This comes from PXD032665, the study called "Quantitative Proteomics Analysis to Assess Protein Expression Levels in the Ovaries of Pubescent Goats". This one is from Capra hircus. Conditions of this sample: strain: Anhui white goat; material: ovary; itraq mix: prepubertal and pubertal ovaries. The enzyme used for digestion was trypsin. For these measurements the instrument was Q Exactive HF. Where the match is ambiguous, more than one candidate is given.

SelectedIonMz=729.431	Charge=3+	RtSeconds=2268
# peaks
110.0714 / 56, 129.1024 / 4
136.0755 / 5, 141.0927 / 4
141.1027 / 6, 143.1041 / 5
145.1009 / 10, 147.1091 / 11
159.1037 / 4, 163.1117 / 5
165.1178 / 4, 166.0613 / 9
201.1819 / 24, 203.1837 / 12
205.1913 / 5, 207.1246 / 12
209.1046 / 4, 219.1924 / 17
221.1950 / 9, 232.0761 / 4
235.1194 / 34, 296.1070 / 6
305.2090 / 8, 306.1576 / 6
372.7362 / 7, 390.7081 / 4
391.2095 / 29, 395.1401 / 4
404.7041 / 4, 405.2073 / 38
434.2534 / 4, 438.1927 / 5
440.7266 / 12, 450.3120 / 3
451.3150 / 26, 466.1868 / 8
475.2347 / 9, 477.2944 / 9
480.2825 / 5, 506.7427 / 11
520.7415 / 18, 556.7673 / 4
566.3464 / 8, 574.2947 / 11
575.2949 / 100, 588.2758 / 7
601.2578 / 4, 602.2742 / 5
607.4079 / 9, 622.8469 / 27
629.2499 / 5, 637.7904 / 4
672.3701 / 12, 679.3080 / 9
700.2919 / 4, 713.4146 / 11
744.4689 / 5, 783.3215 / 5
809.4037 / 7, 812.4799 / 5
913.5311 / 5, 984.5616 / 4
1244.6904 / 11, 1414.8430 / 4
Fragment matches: 110.0714 (imm(H)); 372.7362 (y(4)^2); 451.3150 (y(1)); 480.2825 (b(6)^2); 607.4079 (y(3)); 622.8469 (b(9)^2); 744.4689 (y(4)); 1244.6904 (b(9))
Peptide matches:
1) (+304.21)-GRDVVQLGDVVHGVK(+304.21) | 90%
Theoretical neutral mass: 2185.2793 Da
Bond coverage: 5 of 14
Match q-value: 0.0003
Precursor neutral mass: 2185.271 Da
Stretches of unproven order: G1-Q6, L7-D9, G13-V14